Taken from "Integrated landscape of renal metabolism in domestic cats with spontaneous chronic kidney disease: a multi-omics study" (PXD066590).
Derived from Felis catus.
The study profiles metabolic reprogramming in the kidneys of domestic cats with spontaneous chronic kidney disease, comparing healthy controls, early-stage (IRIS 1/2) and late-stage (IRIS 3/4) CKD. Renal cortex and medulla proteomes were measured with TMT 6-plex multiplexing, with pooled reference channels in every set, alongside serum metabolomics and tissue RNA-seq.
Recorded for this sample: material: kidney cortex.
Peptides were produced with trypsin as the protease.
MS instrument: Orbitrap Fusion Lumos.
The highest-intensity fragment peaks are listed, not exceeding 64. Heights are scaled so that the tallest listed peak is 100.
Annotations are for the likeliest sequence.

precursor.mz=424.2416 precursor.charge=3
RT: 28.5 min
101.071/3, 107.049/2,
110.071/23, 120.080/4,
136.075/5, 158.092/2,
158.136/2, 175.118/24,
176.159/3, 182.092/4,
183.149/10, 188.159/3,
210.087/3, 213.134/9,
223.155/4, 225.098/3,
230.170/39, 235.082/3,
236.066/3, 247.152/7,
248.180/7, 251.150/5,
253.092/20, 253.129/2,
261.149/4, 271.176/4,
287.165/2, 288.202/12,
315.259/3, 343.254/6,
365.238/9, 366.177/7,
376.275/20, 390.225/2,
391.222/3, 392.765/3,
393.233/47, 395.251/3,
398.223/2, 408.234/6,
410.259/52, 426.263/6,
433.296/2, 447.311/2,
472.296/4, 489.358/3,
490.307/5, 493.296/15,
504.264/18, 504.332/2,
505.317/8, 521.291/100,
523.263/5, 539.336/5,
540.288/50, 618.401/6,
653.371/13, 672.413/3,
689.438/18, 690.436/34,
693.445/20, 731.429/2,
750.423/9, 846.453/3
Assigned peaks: 101.071: imm(Q), 110.071: imm(H), 136.075: imm(Y), 158.092: y(1)-NH3, 175.118: y(1), 213.134: y(3)++, 223.155: HI-CO internal, 225.098: DH-CO internal, 230.170: whole tag, 251.150: HI internal, 253.092: DH internal, 271.176: y(2)-NH3, 288.202: y(2), 365.238: a(1), 366.177: IDH internal, 393.233: b(1), 408.234: y(3)-NH3, 493.296: a(2), 504.264: b(2)-NH3, 521.291: b(2), 523.263: y(4)-NH3, 540.288: y(4), 653.371: y(5), 731.429: b(4), 750.423: y(6), 846.453: b(5)
Potential peptides:
  (tmt)-YQPIDHIR, near certain, 99%
Mods: a TMT 6/10/11-plex tag on the N-terminus
Elemental formula: C55[13C]4H92N15[15N]O15
Theoretical neutral mass: 1269.7033 Da
Mass error: -0.2 ppm
Explained intensity: 62%
Bond coverage: 7 of 7
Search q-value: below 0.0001
Protein match: Anoctamin (ANO10, A0ABI7WDH8)
Location: 194-201
Organism: Felis catus
Neutral mass: 1269.703 Da